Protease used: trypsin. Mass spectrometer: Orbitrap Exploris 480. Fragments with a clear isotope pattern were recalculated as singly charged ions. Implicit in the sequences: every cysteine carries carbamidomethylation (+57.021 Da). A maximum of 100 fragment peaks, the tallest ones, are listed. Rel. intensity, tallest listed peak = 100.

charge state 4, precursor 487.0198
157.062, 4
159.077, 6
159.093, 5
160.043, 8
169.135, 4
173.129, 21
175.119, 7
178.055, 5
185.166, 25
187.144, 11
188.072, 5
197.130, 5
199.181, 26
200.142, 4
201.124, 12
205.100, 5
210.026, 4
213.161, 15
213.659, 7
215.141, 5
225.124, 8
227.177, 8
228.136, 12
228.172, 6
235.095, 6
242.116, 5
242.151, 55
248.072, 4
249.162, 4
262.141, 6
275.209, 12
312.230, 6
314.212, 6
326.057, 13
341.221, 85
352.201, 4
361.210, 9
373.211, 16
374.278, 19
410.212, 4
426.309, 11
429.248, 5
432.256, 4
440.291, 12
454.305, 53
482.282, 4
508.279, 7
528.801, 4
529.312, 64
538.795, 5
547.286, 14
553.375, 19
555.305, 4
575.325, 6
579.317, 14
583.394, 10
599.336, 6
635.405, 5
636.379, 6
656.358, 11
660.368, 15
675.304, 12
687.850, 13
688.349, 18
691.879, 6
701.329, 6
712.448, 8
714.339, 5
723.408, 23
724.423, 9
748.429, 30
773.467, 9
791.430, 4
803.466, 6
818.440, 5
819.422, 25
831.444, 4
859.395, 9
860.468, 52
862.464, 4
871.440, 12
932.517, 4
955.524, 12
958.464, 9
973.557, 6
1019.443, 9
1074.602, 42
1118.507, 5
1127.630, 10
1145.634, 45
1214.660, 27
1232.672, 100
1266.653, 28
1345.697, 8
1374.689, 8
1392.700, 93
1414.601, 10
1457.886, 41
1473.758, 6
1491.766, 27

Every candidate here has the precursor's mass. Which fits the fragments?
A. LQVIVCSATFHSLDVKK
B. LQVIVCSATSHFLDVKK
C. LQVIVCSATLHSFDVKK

C fits best. Compare the matched b and y ions: 12 for A, 12 for B and 15 for C.

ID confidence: 99%
Annotation: {"159.077": "internal SA", "185.166": "internal VI-CO", "187.144": "internal TL-CO", "197.130": "internal TL-H2O", "200.142": "internal QV-CO", "213.161": "internal VI", "215.141": "internal TL", "225.124": "b2-NH3", "228.136": "internal QV", "228.172": "internal VK", "242.151": "b2", "248.072": "internal CS", "275.209": "y2", "312.230": "internal VIV", "341.221": "b3", "352.201": "internal TLH", "373.211": "internal SATL", "374.278": "y3", "426.309": "a4", "440.291": "internal QVIV", "454.305": "b4", "528.801": "y9-H2O 2+", "553.375": "b5", "636.379": "y5", "687.850": "y12-H2O 2+", "688.349": "y12-H2O 2+ M+1", "723.408": "y6", "860.468": "y7", "973.557": "y8", "1074.602": "y9", "1127.630": "y10-H2O", "1145.634": "y10", "1214.660": "y11-H2O", "1232.672": "y11", "1374.689": "y12-H2O", "1392.700": "y12", "1473.758": "y13-H2O", "1491.766": "y13"}